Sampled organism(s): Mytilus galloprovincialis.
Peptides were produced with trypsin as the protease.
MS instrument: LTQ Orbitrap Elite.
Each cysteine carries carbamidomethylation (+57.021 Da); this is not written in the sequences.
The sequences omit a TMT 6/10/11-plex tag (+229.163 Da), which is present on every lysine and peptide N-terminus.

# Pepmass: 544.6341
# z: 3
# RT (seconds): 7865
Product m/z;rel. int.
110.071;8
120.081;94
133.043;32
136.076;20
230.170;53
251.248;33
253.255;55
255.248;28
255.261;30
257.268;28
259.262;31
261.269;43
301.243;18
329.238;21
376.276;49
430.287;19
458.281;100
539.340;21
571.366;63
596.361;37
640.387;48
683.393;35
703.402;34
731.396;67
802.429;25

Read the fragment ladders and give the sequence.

At charge 3+, a precursor m/z of 544.6341 gives a neutral mass of 1630.880 Da.

y ladder from the C-terminus, baseline water + proton = 19.018:
y1 376.276: +357.258 = K(+229.16)
y2 539.340: +163.064 = Y
y3 596.361: +57.021 = G
y4 683.393: +87.032 = S
Last y -> MH+ (whole peptide): 948.49 = an unassigned stretch

b ions: N-terminus first, starting mass one proton (1.007):
b1 329.238: +328.231 = V with the terminal +229.16
b2 458.281: +129.043 = E
b3 571.366: +113.085 = L/I
b4 731.396: +160.030 = C(+57.02)
b5 802.429: +71.033 = A

Given the precursor mass, the b ion at 802.429 and the y ion at 683.393 break bonds that are 147.07 apart: F

Match = VELCAFSGYK, mass (calc.) = 1630.879 Da. The masses do not tell L from I, so that choice is not read from the ladders.

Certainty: confident, 99%
Explained peaks:
  458.281 b2
  120.081 Imm-F
  731.396 b4
  571.366 b3
  230.170 tag ion
  376.276 y1
  596.361 y3
  683.393 y4
  703.402 a4
  133.043 Imm-C(cam)
  802.429 b5
  329.238 b1
  539.340 y2
  136.076 Imm-Y
  430.287 a2
  301.243 a1